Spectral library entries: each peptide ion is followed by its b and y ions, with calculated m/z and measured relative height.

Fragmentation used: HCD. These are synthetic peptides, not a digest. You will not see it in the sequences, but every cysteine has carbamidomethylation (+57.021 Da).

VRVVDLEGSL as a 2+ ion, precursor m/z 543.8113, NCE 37
```
pico 132.102 intens. 48 (y1)
pico 219.134 intens. 29 (y2)
pico 256.177 intens. 7 (b2)
pico 276.155 intens. 3 (y3)
pico 285.174 intens. 2 (b5²⁺)
pico 341.716 intens. 1 (b6²⁺)
pico 355.245 intens. 4 (b3)
pico 454.314 intens. 10 (b4)
pico 569.341 intens. 100 (b5)
pico 682.425 intens. 44 (b6)
pico 811.467 intens. 35 (b7)
pico 868.489 intens. 34 (b8)
pico 955.521 intens. 10 (b9)
```

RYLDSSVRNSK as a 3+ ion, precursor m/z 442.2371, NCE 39
```
pico 147.113 intens. 52 (y1)
pico 320.172 intens. 63 (b2)
pico 433.256 intens. 38 (b3)
pico 489.262 intens. 21 (b8²⁺)
pico 504.289 intens. 17 (y4)
pico 546.283 intens. 10 (b9²⁺)
pico 548.283 intens. 100 (b4)
pico 603.357 intens. 13 (y5)
pico 635.315 intens. 21 (b5)
pico 690.389 intens. 17 (y6)
pico 722.347 intens. 12 (b6)
pico 777.421 intens. 17 (y7)
pico 821.415 intens. 14 (b7)
```

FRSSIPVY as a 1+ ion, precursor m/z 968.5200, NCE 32
```
pico 281.150 intens. 9 (y2)
pico 304.177 intens. 25 (b2)
pico 378.202 intens. 100 (y3)
pico 391.209 intens. 10 (b3)
pico 478.241 intens. 33 (b4)
pico 491.286 intens. 7 (y4)
pico 591.325 intens. 54 (b5)
pico 688.378 intens. 3 (b6)
pico 787.446 intens. 34 (b7)
pico 821.452 intens. 5 (y7)
```

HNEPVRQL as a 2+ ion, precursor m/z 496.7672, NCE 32
```
pico 132.102 intens. 1 (y1)
pico 252.109 intens. 42 (b2)
pico 260.160 intens. 2 (y2)
pico 306.695 intens. 1 (y5²⁺)
pico 367.191 intens. 6 (b6²⁺)
pico 381.152 intens. 15 (b3)
pico 416.262 intens. 4 (y3)
pico 431.220 intens. 4 (b7²⁺)
pico 478.204 intens. 1 (b4)
pico 515.330 intens. 2 (y4)
pico 577.273 intens. 3 (b5)
pico 612.383 intens. 69 (y5)
pico 733.374 intens. 2 (b6)
pico 741.425 intens. 45 (y6)
pico 855.468 intens. 100 (y7)
```

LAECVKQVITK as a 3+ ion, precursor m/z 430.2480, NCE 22
```
pico 185.128 intens. 9 (b2)
pico 248.160 intens. 3 (y2)
pico 361.245 intens. 1 (y3)
pico 488.286 intens. 6 (y8²⁺)
pico 552.808 intens. 52 (y9²⁺)
pico 588.326 intens. 100 (y10²⁺)
pico 716.466 intens. 1 (y6)
pico 928.492 intens. 1 (b8)
```

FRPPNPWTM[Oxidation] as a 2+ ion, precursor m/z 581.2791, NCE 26
```
pico 166.053 intens. 53 (y1)
pico 267.101 intens. 84 (y2)
pico 304.177 intens. 55 (b2)
pico 306.666 intens. 2 (b5²⁺)
pico 355.193 intens. 11 (b6²⁺)
pico 448.232 intens. 12 (b7²⁺)
pico 453.180 intens. 6 (y3)
pico 498.756 intens. 31 (b8²⁺)
pico 507.745 intens. 9 (y8²⁺)
pico 550.233 intens. 55 (y4)
pico 612.325 intens. 100 (b5)
pico 664.276 intens. 2 (y5)
pico 709.378 intens. 7 (b6)
pico 858.381 intens. 73 (y7)
pico 895.457 intens. 89 (b7)
pico 996.505 intens. 43 (b8)
pico 1014.483 intens. 10 (y8)
```

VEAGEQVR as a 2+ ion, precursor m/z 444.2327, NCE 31
```
pico 175.119 intens. 8 (y1)
pico 229.118 intens. 28 (b2)
pico 274.187 intens. 3 (y2)
pico 300.155 intens. 3 (b3)
pico 402.246 intens. 8 (y3)
pico 531.289 intens. 4 (y4)
pico 588.310 intens. 23 (y5)
pico 659.347 intens. 100 (y6)
pico 788.390 intens. 29 (y7)
```

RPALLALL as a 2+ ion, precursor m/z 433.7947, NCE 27
```
pico 132.102 intens. 25 (y1)
pico 245.186 intens. 14 (y2)
pico 276.187 intens. 3 (b5²⁺)
pico 311.705 intens. 8 (b6²⁺)
pico 368.247 intens. 2 (b7²⁺)
pico 438.282 intens. 5 (b4)
pico 551.366 intens. 21 (b5)
pico 622.404 intens. 100 (b6)
pico 735.488 intens. 48 (b7)
```

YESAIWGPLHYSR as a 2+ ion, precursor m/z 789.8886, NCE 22
```
pico 175.119 intens. 2 (y1)
pico 262.151 intens. 7 (y2)
pico 293.113 intens. 14 (b2)
pico 380.145 intens. 6 (b3)
pico 425.214 intens. 9 (y3)
pico 451.182 intens. 22 (b4)
pico 508.259 intens. 9 (y8²⁺)
pico 562.273 intens. 9 (y4)
pico 564.266 intens. 22 (b5)
pico 564.801 intens. 9 (y9²⁺)
pico 600.320 intens. 6 (y10²⁺)
pico 643.836 intens. 45 (y11²⁺)
pico 708.357 intens. 6 (y12²⁺)
pico 750.346 intens. 16 (b6)
pico 772.410 intens. 31 (y6)
pico 807.367 intens. 8 (b7)
pico 829.432 intens. 81 (y7)
pico 1015.511 intens. 100 (y8)
pico 1017.504 intens. 2 (b9)
pico 1128.595 intens. 17 (y9)
pico 1154.563 intens. 5 (b10)
pico 1199.632 intens. 2 (y10)
pico 1286.664 intens. 13 (y11)
pico 1317.626 intens. 5 (b11)
pico 1404.658 intens. 2 (b12)
```

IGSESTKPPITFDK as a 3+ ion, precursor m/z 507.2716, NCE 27
```
pico 147.113 intens. 3 (y1)
pico 171.113 intens. 9 (b2)
pico 258.145 intens. 2 (b3)
pico 262.140 intens. 2 (y2)
pico 409.226 intens. 10 (y7²⁺)
pico 510.256 intens. 4 (y4)
pico 567.314 intens. 12 (y10²⁺)
pico 623.340 intens. 2 (y5)
pico 631.835 intens. 5 (y11²⁺)
pico 675.351 intens. 29 (y12²⁺)
pico 703.862 intens. 100 (y13²⁺)
pico 720.393 intens. 5 (y6)
pico 817.445 intens. 22 (y7)
pico 945.540 intens. 2 (y8)
```

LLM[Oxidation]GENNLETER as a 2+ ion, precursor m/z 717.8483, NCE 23
```
pico 175.119 intens. 4 (y1)
pico 227.175 intens. 9 (b2)
pico 304.162 intens. 3 (y2)
pico 374.211 intens. 12 (b3)
pico 405.209 intens. 12 (y3)
pico 431.232 intens. 2 (b4)
pico 534.252 intens. 12 (y4)
pico 560.275 intens. 5 (b5)
pico 604.764 intens. 100 (y10²⁺)
pico 647.336 intens. 6 (y5)
pico 661.306 intens. 23 (y11²⁺)
pico 674.318 intens. 3 (b6)
pico 761.379 intens. 6 (y6)
pico 788.361 intens. 2 (b7)
pico 875.422 intens. 14 (y7)
pico 901.445 intens. 4 (b8)
pico 1004.464 intens. 5 (y8)
pico 1030.487 intens. 4 (b9)
pico 1061.486 intens. 39 (y9)
pico 1208.521 intens. 19 (y10)
pico 1260.578 intens. 1 (b11)
```

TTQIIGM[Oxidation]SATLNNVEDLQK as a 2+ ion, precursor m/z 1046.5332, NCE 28
```
pico 147.113 intens. 7 (y1)
pico 203.103 intens. 2 (b2)
pico 275.171 intens. 14 (y2)
pico 331.161 intens. 62 (b3)
pico 388.255 intens. 12 (y3)
pico 444.245 intens. 100 (b4)
pico 503.282 intens. 23 (y4)
pico 557.329 intens. 28 (b5)
pico 614.351 intens. 8 (b6)
pico 632.325 intens. 32 (y5)
pico 731.393 intens. 11 (y6)
pico 761.386 intens. 11 (b7)
pico 768.372 intens. 4 (y14²⁺)
pico 824.914 intens. 14 (y15²⁺)
pico 845.436 intens. 19 (y7)
pico 848.418 intens. 7 (b8)
pico 881.456 intens. 11 (y16²⁺)
pico 919.455 intens. 8 (b9)
pico 945.485 intens. 12 (y17²⁺)
pico 959.479 intens. 51 (y8)
pico 1020.503 intens. 7 (b10)
pico 1072.563 intens. 27 (y9)
pico 1133.587 intens. 5 (b11)
pico 1173.611 intens. 40 (y10)
pico 1244.648 intens. 26 (y11)
pico 1331.680 intens. 40 (y12)
pico 1361.673 intens. 1 (b13)
pico 1460.741 intens. 3 (b14)
pico 1478.716 intens. 12 (y13)
pico 1535.737 intens. 65 (y14)
pico 1648.821 intens. 21 (y15)
```

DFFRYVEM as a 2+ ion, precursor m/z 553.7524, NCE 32
```
pico 150.058 intens. 99 (y1)
pico 263.103 intens. 18 (b2)
pico 279.101 intens. 8 (y2)
pico 283.640 intens. 4 (b4²⁺)
pico 365.171 intens. 4 (b5²⁺)
pico 410.171 intens. 2 (b3)
pico 414.706 intens. 1 (b6²⁺)
pico 566.272 intens. 44 (b4)
pico 697.334 intens. 22 (y5)
pico 729.336 intens. 71 (b5)
pico 828.404 intens. 84 (b6)
pico 844.402 intens. 100 (y6)
pico 957.446 intens. 92 (b7)
```